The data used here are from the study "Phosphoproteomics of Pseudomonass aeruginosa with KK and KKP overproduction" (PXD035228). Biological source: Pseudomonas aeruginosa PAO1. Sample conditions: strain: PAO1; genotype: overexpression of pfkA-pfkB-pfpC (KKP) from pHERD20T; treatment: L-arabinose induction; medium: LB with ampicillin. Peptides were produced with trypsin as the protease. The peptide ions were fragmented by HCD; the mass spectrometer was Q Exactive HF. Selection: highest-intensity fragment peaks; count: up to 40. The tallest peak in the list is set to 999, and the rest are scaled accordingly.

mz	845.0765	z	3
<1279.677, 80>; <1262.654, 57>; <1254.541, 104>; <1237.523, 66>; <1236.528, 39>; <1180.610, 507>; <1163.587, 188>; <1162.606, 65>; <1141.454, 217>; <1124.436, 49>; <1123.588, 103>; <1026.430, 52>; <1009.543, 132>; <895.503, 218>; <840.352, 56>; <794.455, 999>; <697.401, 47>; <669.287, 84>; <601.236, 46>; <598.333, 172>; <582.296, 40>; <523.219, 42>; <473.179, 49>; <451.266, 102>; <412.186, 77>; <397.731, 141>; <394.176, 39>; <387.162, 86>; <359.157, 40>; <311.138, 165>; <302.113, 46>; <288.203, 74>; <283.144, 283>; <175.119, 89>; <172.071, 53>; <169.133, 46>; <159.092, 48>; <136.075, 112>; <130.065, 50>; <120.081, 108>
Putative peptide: FYTEQGNWDLVGNNTPVFYLR
Reliability: 99%
Mods: none
Molecular formula: C118H165N29O34
Cleavages seen: 17 of 20
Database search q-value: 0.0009
Organism: Pseudomonas aeruginosa
Order taken from the database: F1-Y2, E4-Q5, G6-N7
Fragment annotation:
794.455	y(6)
1180.610	y(10)
283.144	a(2)
895.503	y(7)
1141.454	b(9)
1163.587	y(10)-NH3
598.333	y(4)
311.138	b(2)
397.731	y(6)++
1009.543	y(8)
136.075	Y immonium
120.081	F immonium
1254.541	b(10)
1123.588	y(9)
451.266	y(3)
175.119	y(1)
387.162	internal GNNT
669.287	b(5)
1279.677	y(11)
412.186	b(3)
288.203	y(2)
1237.523	b(10)-NH3
1162.606	y(10)-H2O
1262.654	y(11)-NH3
840.352	b(7)
172.071	internal GN
1026.430	b(8)
1124.436	b(9)-NH3
473.179	internal GNWD
159.092	W immonium
697.401	y(5)
302.113	internal WD
523.219	b(4)-H2O
582.296	y(10)-NH3++
359.157	internal TEQ
394.176	b(3)-H2O
1236.528	b(10)-H2O